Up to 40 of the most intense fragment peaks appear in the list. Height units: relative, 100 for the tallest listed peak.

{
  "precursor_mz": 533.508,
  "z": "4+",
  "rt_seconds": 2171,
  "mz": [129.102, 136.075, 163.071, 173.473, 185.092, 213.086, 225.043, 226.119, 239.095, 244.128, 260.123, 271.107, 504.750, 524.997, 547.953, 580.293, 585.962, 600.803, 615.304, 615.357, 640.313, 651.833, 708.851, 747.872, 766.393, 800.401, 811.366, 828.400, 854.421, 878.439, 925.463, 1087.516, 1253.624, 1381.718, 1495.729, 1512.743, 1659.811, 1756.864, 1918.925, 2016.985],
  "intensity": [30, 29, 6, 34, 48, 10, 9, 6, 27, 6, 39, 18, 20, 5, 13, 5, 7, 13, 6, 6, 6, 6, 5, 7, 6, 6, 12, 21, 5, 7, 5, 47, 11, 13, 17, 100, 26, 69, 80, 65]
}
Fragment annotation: y13 1512.743, y16 1918.925, a2 185.092, y9 1087.516, y3 260.123, immonium Y 136.075, y17^4 504.750, y10^2 600.803, y7 811.366, b2 213.086, y15^2 878.439, y13-H2O^2 747.872, y15^3 585.962, y16^3 640.313, int DK 244.128, y2 163.071
Assignment: DPYDKPNTIYIERHEPSG (0.90)
Modifications: none; Molecular formula: C94H139N25O32; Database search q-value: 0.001; From protein: Sortilin-related receptor (SORL1, Q92673); Residues whose order the peaks leave open: D4-K5, P6-T8, Y10-I11, E12-E15, S17-G18

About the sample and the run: Species: Homo sapiens. Conditions of this sample: material: B lymphoblastoid cells (EBV-transformed), HLA-DQ8 immunopurified peptides; extract: anti-HLA-DQ immunoaffinity, acid elution. Take into account that no protease digestion was applied to these peptides. Acquisition instrument: Orbitrap Fusion.